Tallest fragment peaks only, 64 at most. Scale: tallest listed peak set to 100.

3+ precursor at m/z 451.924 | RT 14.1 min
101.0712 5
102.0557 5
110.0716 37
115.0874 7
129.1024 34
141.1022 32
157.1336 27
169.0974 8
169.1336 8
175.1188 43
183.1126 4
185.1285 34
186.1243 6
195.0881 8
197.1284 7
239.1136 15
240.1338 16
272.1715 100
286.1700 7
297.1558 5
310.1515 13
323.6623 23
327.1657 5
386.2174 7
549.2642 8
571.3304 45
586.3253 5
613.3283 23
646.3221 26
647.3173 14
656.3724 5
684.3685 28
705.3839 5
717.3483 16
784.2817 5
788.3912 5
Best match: DRLVEAVGKNPR, probability 0.99
Mods: none
Chemical formula: C57H100N20O18
Calculated monoisotopic mass: 1352.7524 Da
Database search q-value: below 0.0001
Protein match: Poly(A) polymerase/tRNA-nucleotidyltransferase (CCNA_00413, A0A0H3C6S6)
Position in protein: 295-306
Species: Caulobacter vibrioides
Measured neutral mass: 1352.750 Da
Order not shown by the fragments: D1-E5, G8-K9
Ions assigned: y2 at 272.1715, y5 at 571.3304, y1 at 175.1188, b6 at 684.3685, b5 at 613.3283, y3 at 386.2174, y5^2+ at 286.1700, imm. E at 102.0557, a6 at 656.3724

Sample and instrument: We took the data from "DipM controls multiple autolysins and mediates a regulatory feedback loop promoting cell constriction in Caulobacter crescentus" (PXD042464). The biological material was derived from Caulobacter vibrioides. Sample conditions: strain: NA1000 derivative; material: cells; extract: anti-FLAG co-immunoprecipitation after formaldehyde crosslinking. Enzyme used for proteolysis: trypsin. Data were collected with HCD fragmentation on Q Exactive Plus.